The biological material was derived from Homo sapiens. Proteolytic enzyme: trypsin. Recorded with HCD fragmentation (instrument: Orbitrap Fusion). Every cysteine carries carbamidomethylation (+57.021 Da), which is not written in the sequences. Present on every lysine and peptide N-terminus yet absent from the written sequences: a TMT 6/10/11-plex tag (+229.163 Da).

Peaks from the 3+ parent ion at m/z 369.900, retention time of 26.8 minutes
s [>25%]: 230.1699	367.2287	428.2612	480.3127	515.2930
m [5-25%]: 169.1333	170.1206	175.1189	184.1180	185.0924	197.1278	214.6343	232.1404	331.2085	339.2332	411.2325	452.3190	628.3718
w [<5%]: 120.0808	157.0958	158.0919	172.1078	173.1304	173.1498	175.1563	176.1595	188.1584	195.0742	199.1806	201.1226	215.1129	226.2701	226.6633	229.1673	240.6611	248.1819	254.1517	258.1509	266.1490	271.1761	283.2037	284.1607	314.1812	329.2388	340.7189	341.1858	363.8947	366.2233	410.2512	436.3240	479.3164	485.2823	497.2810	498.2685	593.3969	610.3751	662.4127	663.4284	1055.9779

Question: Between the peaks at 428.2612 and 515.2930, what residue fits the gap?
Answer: Measured gap 87.0318 versus residue mass 87.0320: a match to serine (S).

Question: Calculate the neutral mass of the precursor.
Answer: It is 1106.678 Da, since (m/z − 1.00728) × 3 gives that value.

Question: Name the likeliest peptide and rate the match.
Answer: HLLSPVGR
Assignment confidence: high
Other possibilities: none close

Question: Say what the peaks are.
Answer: 175.1189 [y1], 232.1404 [y2], 331.2085 [y3], 428.2612 [y4], 214.6343 [y4++], 515.2930 [y5], 258.1509 [y5++], 628.3718 [y6], 367.2287 [b1], 184.1180 [b1++], 480.3127 [b2], 240.6611 [b2++], 593.3969 [b3], 340.7189 [b4++], 158.0919 [y1-NH3], 215.1129 [y2-NH3], 314.1812 [y3-NH3], 410.2512 [y4-H2O], 411.2325 [y4-NH3], 497.2810 [y5-H2O], 498.2685 [y5-NH3], 662.4127 [b4-H2O], 339.2332 [a1], 452.3190 [a2], 363.8947 [parent-H2O+++], 157.0958 [internal VG], 169.1333 [internal PV-CO], 185.0924 [internal SP], 197.1278 [internal PV], 201.1226 [internal LS], 254.1517 [internal PVG], 266.1490 [internal SPV-H2O], 284.1607 [internal SPV], 230.1699 [whole tag]

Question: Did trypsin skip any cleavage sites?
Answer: Zero missed sites.